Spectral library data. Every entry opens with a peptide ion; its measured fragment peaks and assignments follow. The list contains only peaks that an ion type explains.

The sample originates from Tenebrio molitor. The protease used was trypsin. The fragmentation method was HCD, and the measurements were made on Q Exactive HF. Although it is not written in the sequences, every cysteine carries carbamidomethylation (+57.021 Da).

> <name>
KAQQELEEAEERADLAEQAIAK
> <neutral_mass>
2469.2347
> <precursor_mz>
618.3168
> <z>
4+
956.461 | 16 <b(8)>
886.936 | 30 <y(16)^2+>
877.928 | 16 <y(16)-H2O^2+>
870.922 | 14 <b(15)^2+>
827.427 | 25 <b(7)>
822.418 | 46 <y(15)^2+>
814.382 | 43 <b(14)^2+>
757.893 | 51 <y(14)^2+>
730.412 | 19 <y(7)>
722.376 | 35 <y(13)^2+>
698.384 | 37 <b(6)>
681.357 | 16 <b(6)-NH3>
659.371 | 32 <y(6)>
657.857 | 22 <y(12)^2+>
585.299 | 75 <b(5)>
568.272 | 20 <b(5)-NH3>
530.329 | 15 <y(5)>
341.182 | 18 <b(6)-NH3^2+>
331.233 | 14 <y(3)>
218.149 | 42 <y(2)>
200.139 | 18 <b(2)>
147.113 | 29 <y(1)>
130.087 | 15 <y(1)-NH3>
129.102 | 100 <y(1)-H2O>
END
Match probability: 99%

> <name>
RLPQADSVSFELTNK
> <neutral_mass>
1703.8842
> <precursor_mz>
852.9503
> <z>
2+
1558.782 | 10 <b(14)>
1444.739 | 22 <b(13)>
1426.729 | 10 <b(13)-H2O>
1416.746 | 10 <a(13)>
1343.694 | 37 <b(12)>
1315.698 | 16 <a(12)>
1230.611 | 81 <b(11)>
1202.612 | 14 <a(11)>
1101.568 | 26 <b(10)>
1073.574 | 11 <a(10)>
1024.532 | 12 <y(9)>
954.500 | 29 <b(9)>
936.490 | 13 <b(9)-H2O>
867.467 | 30 <b(8)>
844.440 | 46 <prec-NH3^2+>
843.941 | 21 <prec-H2O^2+>
839.470 | 11 <a(8)>
838.437 | 9 <y(7)>
734.367 | 18 <y(6)-NH3>
681.367 | 39 <b(6)>
615.809 | 16 <b(11)^2+>
604.331 | 10 <y(5)>
542.280 | 13 <b(10)-H2O^2+>
475.287 | 27 <y(4)>
468.751 | 12 <b(9)-H2O^2+>
410.239 | 65 <internal LPQA>
362.203 | 48 <y(3)>
345.176 | 10 <y(3)-NH3>
297.155 | 100 <internal PQA>
277.118 | 9 <internal FE>
270.192 | 17 <b(2)>
261.155 | 55 <y(2)>
244.129 | 21 <y(2)-NH3>
226.118 | 21 <internal PQ>
215.140 | 16 <internal LT>
187.144 | 17 <internal LT-CO>
147.113 | 38 <y(1)>
130.086 | 18 <y(1)-NH3>
129.102 | 74 <y(1)-H2O>
120.081 | 28 <Imm-F>
END
Match probability: 99%

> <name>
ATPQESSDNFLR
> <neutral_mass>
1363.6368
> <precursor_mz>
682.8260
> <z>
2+
1192.564 | 26 <y(10)>
1095.511 | 41 <y(9)>
1078.482 | 20 <y(9)-NH3>
967.446 | 100 <y(8)>
949.446 | 21 <y(8)-H2O>
838.405 | 63 <y(7)>
751.373 | 24 <y(6)>
664.346 | 13 <y(5)>
596.784 | 79 <y(10)^2+>
588.274 | 35 <y(10)-NH3^2+>
549.318 | 26 <y(4)>
539.252 | 23 <y(9)-H2O^2+>
355.161 | 28 <internal PQE>
175.119 | 51 <y(1)>
173.092 | 12 <b(2)>
158.092 | 10 <y(1)-NH3>
145.097 | 15 <a(2)>
120.081 | 15 <Imm-F>
END
Match probability: 99%

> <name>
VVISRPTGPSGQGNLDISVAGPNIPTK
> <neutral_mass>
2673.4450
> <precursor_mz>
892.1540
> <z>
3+
1578.816 | 10 <b(16)>
1350.718 | 9 <b(14)>
1238.661 | 10 <y(25)^2+>
1236.672 | 8 <b(13)>
1211.662 | 26 <y(12)>
1179.643 | 18 <b(12)>
1096.636 | 18 <y(11)>
1051.596 | 11 <b(11)>
994.569 | 13 <b(10)>
983.551 | 64 <y(10)>
896.520 | 23 <y(9)>
810.488 | 13 <b(8)>
797.452 | 74 <y(8)>
789.920 | 10 <b(16)^2+>
781.408 | 12 <b(16)-NH3^2+>
753.465 | 16 <b(7)>
732.400 | 16 <b(15)^2+>
726.414 | 69 <y(7)>
669.393 | 25 <y(6)>
555.361 | 44 <b(5)>
458.298 | 8 <y(4)>
382.209 | 8 <internal GPNI>
345.213 | 100 <y(3)>
340.159 | 8 <internal AGPN>
327.202 | 10 <y(3)-H2O>
269.124 | 11 <internal GPN>
248.161 | 9 <y(2)>
229.116 | 12 <internal LD>
212.103 | 15 <internal PN>
211.144 | 11 <internal IP>
201.123 | 16 <internal IS>
199.144 | 51 <b(2)>
183.149 | 17 <internal IP-CO>
171.149 | 48 <a(2)>
147.113 | 18 <y(1)>
129.102 | 38 <y(1)-H2O>
END
Match probability: 99%